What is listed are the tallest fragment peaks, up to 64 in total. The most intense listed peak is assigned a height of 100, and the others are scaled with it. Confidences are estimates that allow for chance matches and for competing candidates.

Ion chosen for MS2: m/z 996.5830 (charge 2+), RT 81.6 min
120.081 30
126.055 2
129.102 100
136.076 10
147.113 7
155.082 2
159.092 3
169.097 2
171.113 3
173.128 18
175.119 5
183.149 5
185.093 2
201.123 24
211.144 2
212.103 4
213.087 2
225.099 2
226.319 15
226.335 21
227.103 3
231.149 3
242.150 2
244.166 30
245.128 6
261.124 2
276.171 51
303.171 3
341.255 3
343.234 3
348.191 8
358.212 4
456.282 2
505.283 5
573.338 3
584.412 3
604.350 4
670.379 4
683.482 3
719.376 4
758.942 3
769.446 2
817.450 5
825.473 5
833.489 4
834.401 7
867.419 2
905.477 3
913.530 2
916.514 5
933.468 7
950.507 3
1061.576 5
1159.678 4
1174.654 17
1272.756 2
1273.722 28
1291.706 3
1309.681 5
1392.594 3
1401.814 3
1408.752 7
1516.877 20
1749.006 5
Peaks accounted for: 120.081 imm(F), 129.102 y1-H2O, 147.113 y1, 173.128 a2, 201.123 b2, 244.166 y2, 341.255 internal VKL, 343.234 y3, 348.191 b3, 358.212 internal PFI, 456.282 internal DVKL, 505.283 internal PFIF, 573.338 b5, 584.412 y5, 604.350 internal PFIFV, 683.482 y6, 719.376 internal PFIFVD, 758.942 y13²⁺, 825.473 b14²⁺, 833.489 b7, 913.530 y8, 1159.678 y10, 1272.756 y11, 1309.681 b11, 1401.814 y12-H2O, 1408.752 b12, 1516.877 y13, 1749.006 b15
Proposed sequence: SIFKPFIFVDDVKLVPK
Certainty: very high
PTMs: none | Monoisotopic mass: 1991.1496 Da | Precursor mass error: +0.9 ppm | Protein match: Secernin-1 (Scrn1, Q6AY84) | Position in protein: 303-319 | Neutral mass: 1991.151 Da

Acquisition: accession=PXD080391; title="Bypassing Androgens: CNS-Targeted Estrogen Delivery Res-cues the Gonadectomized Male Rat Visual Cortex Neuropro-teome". Derived from Rattus norvegicus. Recorded for this sample: strain: Brown Norway; material: visual cortex; treatment: orchiectomy. Digest: trypsin. Spectra from Orbitrap Exploris 480.